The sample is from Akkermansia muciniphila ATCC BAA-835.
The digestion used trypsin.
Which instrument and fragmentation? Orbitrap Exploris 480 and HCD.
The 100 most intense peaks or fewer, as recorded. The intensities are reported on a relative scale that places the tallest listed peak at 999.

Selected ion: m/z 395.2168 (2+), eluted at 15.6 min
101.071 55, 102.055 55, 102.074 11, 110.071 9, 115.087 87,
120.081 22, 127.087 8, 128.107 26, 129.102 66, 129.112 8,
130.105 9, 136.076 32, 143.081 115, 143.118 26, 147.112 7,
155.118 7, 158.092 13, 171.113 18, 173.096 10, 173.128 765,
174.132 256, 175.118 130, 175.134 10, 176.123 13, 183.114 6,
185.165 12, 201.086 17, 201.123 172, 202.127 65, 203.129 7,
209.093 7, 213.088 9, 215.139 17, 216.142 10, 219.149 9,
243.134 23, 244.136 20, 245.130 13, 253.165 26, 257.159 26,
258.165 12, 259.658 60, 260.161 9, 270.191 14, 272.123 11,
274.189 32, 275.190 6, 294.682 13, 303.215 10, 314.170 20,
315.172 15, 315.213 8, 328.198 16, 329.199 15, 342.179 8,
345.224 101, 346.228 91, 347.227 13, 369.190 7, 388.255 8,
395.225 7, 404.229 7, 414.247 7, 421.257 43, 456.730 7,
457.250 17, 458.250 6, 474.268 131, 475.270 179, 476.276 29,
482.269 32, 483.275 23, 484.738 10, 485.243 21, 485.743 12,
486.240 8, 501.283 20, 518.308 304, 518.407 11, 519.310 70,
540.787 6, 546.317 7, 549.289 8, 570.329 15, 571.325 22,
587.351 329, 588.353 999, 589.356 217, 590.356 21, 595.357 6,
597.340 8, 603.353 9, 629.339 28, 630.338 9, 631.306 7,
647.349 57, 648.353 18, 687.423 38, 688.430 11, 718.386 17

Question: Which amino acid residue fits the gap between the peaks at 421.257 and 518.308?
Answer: Difference 97.051, in line with proline (P) (residue mass 97.053).

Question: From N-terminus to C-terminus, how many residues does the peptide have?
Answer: It contains 7 residues.

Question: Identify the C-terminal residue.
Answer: Residue: arginine (R).

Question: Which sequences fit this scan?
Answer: AAEPFVR
Conf.: 99%

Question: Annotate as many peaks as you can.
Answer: 518.308 [y4], 175.118 [y1], 143.081 [b2], 115.087 [a2], 519.310 [y4 M+1], 259.658 [y4^2], 647.349 [y5], 102.055 [imm E], 421.257 [y3], 274.189 [y2], 629.339 [y5-H2O], 257.159 [y2-NH3], 120.081 [imm F], 501.283 [y4-NH3], 648.353 [y5 M+1], 718.386 [y6], 176.123 [y1 M+1], 158.092 [y1-NH3], 272.123 [b3], 630.338 [y5-H2O M+1], 260.161 [y4^2 M+1], 129.112 [imm R], 404.229 [y3-NH3], 275.190 [y2 M+1]

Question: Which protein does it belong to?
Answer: Dihydropteroate synthase (Amuc_1386, B2UKT7), residues 273 to 279.